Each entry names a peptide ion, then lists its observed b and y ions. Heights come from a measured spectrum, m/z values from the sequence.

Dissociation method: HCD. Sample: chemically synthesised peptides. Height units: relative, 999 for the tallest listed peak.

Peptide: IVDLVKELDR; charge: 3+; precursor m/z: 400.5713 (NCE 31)
[175.119,450] (y1)|[213.160,130] (b2)|[290.146,60] (y2)|[328.187,390] (b3)|[330.687,230] (y5²⁺)|[380.222,220] (y6²⁺)|[403.230,210] (y3)|[436.764,260] (y7²⁺)|[441.271,20] (b4)|[494.277,729] (y8²⁺)
[532.273,599] (y4)|[543.811,539] (y9²⁺)|[660.367,999] (y5)|[759.436,380] (y6)|[872.520,80] (y7)|[987.547,60] (y8)

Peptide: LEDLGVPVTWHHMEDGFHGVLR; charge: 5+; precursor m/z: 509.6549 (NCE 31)
[175.119,240] (y1)|[243.134,341] (b2)|[288.203,76] (y2)|[291.180,468] (y5²⁺)|[358.161,367] (b3)|[387.271,89] (y3)|[393.224,557] (y7²⁺)|[433.208,354] (y11³⁺)|[444.293,784] (y4)|[450.738,152] (y8²⁺)
[471.245,38] (b4)|[478.895,405] (y12³⁺)|[515.259,126] (y9²⁺)|[528.266,632] (b5)|[540.921,101] (y13³⁺)|[574.604,974] (y14³⁺)|[580.779,329] (y10²⁺)|[607.627,468] (y15³⁺)|[627.335,202] (b6)|[639.977,999] (y16³⁺)
[649.309,721] (y11²⁺)|[655.305,89] (b17³⁺)|[717.838,405] (y12²⁺)|[758.374,51] (b13²⁺)|[785.442,215] (y7)|[810.878,139] (y13²⁺)|[861.402,455] (y14²⁺)|[900.469,139] (y8)|[910.936,126] (y15²⁺)|[1029.511,152] (y9)
[1160.552,126] (y10)|[1297.611,101] (y11)

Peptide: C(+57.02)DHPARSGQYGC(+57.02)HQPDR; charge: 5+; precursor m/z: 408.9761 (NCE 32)
[175.119,529] (y1)|[194.103,50] (y3²⁺)|[207.066,50] (b3²⁺)|[276.065,20] (b2)|[290.146,100] (y2)|[326.662,110] (y5²⁺)|[387.199,999] (y3)|[406.677,50] (y6²⁺)|[413.124,110] (b3)|[435.188,120] (y7²⁺)
[441.188,130] (b8²⁺)|[505.217,120] (b9²⁺)|[509.539,40] (b13³⁺)|[511.232,60] (y13³⁺)|[515.257,220] (y4)|[516.719,30] (y8²⁺)|[543.583,210] (y14³⁺)|[586.749,10] (b10²⁺)|[615.259,50] (b11²⁺)|[652.316,110] (y5)
[695.275,30] (b12²⁺)|[869.368,30] (y7)|[881.368,20] (b8)

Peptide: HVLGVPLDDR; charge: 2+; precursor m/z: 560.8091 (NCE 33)
[175.119,210] (y1)|[237.135,959] (b2)|[290.146,450] (y2)|[350.219,100] (b3)|[405.173,20] (y3)|[407.240,80] (b4)|[506.309,150] (b5)|[615.310,280] (y5)|[714.378,40] (y6)|[771.400,290] (y7)
[831.472,30] (b8)|[884.484,999] (y8)|[983.552,190] (y9)

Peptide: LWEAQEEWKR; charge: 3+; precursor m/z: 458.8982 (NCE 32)
[175.119,968] (y1)|[300.171,316] (b2)|[303.214,316] (y2)|[374.193,61] (y5²⁺)|[429.213,398] (b3)|[438.222,204] (y6²⁺)|[473.741,662] (y7²⁺)|[489.293,683] (y3)|[538.262,703] (y8²⁺)|[618.336,703] (y4)
[631.302,347] (y9²⁺)|[747.378,999] (y5)|[875.437,500] (y6)|[946.474,785] (y7)|[1075.517,255] (y8)

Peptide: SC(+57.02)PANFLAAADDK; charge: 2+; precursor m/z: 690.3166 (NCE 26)
[147.113,20] (y1)|[248.070,460] (b2)|[262.140,50] (y2)|[377.167,40] (y3)|[416.160,20] (b4)|[448.204,40] (y4)|[519.241,70] (y5)|[566.785,999] (y11²⁺)|[590.278,120] (y6)|[646.801,60] (y12²⁺)
[677.271,20] (b6)|[703.362,120] (y7)|[850.430,90] (y8)|[964.473,140] (y9)|[1035.510,70] (y10)|[1132.563,899] (y11)